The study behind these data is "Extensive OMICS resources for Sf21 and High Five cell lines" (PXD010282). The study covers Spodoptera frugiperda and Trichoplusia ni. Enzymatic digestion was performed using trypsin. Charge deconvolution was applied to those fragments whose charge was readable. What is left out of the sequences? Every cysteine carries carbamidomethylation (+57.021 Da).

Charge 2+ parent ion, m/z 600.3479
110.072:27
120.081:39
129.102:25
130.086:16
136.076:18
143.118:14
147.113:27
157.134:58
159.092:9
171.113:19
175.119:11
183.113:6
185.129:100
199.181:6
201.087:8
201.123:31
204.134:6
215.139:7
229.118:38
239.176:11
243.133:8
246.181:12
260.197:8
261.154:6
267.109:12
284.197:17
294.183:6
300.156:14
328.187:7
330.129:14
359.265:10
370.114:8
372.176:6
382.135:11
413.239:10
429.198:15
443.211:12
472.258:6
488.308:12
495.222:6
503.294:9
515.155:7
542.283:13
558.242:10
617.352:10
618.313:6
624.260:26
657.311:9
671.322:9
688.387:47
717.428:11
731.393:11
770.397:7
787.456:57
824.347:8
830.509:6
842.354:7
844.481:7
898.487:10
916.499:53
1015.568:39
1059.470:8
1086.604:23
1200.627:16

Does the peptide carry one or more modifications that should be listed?
No, there is none to report.

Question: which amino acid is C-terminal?
K, that is, lysine.

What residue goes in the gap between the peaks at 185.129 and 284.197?
A gap of 99.068 fits valine (V), residue mass 99.068.

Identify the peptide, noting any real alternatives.
1. IAVEVAEEIVK (very high)

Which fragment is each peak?
129.102 → y1-H2O+
130.086 → y1-NH3+
143.118 → internal AV-CO
147.113 → y1+
157.134 → a2+
171.113 → internal AV
185.129 → b2+
201.087 → internal AE
201.123 → internal VE-CO
215.139 → internal EI-CO
229.118 → internal VE
243.133 → internal EI
246.181 → y2+
284.197 → b3+
300.156 → internal AVE
328.187 → internal VEV
330.129 → internal AEE
359.265 → y3+
372.176 → internal EEI
413.239 → b4+
429.198 → internal EVAE
443.211 → internal AEEI
488.308 → y4+
617.352 → y5+
688.387 → y6+
787.456 → y7+
898.487 → y8-H2O+
916.499 → y8+
1015.568 → y9+
1086.604 → y10+